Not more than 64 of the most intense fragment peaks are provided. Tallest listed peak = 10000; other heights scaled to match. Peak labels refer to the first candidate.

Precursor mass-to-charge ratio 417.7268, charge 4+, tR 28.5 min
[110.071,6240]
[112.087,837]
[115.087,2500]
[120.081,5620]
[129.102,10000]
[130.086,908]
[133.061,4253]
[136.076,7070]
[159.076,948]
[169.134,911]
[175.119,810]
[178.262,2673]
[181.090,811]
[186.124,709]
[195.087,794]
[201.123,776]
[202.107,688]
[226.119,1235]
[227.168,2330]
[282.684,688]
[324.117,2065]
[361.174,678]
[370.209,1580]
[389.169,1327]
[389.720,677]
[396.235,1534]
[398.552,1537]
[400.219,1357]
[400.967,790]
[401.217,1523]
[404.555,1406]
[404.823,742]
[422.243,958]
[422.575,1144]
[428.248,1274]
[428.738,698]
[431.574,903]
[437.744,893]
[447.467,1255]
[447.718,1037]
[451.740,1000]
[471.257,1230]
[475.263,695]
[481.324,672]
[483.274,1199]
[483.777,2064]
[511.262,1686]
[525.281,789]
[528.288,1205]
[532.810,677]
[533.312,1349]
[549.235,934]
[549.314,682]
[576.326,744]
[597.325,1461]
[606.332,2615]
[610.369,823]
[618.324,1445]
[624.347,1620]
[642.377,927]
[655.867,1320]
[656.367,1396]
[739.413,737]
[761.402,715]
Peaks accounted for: 133.061: y1, 186.124: b2, 400.219: b4, 471.257: b5, 618.324: b6, 606.332: b11++, 404.555: b11+++, 655.867: b12++, 597.325: b11-H2O++, 110.071: imm H, 120.081: imm F, 656.367: b12++ 13C
Assignment: KGDVAFVKHQTVPQN
Assignment confidence: 0.99
Mass error: -0.6 ppm; Matched intensity: 28%; Source protein: Serotransferrin (TF, P02787); Protein positions: 546-560; Protein's organism: Homo sapiens

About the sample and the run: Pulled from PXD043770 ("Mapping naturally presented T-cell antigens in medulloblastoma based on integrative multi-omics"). Sample species: Homo sapiens. Sample details: material: brain tumor tissue; clinical group: medulloblastoma; extract: HLA class II immunoprecipitation (Tü39 and L243). Data were acquired on peptides that had not been treated with a protease. Spectra were recorded on Orbitrap Fusion Lumos using HCD fragmentation.